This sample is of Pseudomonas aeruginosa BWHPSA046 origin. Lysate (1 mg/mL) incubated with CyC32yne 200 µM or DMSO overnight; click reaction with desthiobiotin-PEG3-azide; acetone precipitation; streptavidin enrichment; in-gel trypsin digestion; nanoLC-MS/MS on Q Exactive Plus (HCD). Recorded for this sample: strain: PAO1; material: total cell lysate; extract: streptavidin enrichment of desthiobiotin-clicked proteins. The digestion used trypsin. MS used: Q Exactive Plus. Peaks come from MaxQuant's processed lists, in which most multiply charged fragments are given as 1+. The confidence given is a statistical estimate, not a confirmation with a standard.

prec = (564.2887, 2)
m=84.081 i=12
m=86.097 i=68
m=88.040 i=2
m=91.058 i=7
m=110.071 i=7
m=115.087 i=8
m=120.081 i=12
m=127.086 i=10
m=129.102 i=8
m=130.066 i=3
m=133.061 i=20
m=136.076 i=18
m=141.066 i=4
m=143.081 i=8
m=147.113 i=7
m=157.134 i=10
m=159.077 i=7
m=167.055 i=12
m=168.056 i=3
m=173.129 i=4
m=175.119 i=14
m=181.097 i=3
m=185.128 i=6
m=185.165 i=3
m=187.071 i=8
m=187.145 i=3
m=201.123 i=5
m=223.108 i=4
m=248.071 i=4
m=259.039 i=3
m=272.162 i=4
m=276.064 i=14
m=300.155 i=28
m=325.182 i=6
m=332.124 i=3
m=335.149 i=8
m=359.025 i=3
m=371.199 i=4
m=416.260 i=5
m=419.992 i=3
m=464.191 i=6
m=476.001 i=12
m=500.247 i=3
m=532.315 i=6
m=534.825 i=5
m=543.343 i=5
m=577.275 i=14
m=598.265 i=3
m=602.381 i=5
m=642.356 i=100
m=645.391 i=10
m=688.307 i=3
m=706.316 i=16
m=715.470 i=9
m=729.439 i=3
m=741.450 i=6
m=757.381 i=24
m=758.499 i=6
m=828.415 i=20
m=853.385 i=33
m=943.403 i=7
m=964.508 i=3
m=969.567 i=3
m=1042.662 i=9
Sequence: ADLADPEGLAR (0.99)
Mods: none | Mass error: +0.9 ppm | Share of listed intensity explained: 44% | Cleavages seen: 6 of 10 | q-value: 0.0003 | Measured neutral mass: 1126.563 Da | Residues whose order the peaks leave open: A1-D2, P6-E7, G8-A10
Fragment ions: 86.097 = L/I immonium, 88.040 = D immonium, 157.134 = int LA-CO, 159.077 = a2, 175.119 = y1, 185.128 = int LA, 187.071 = b2, 272.162 = a3, 300.155 = b3, 416.260 = y4, 642.356 = y6, 757.381 = y7, 828.415 = y8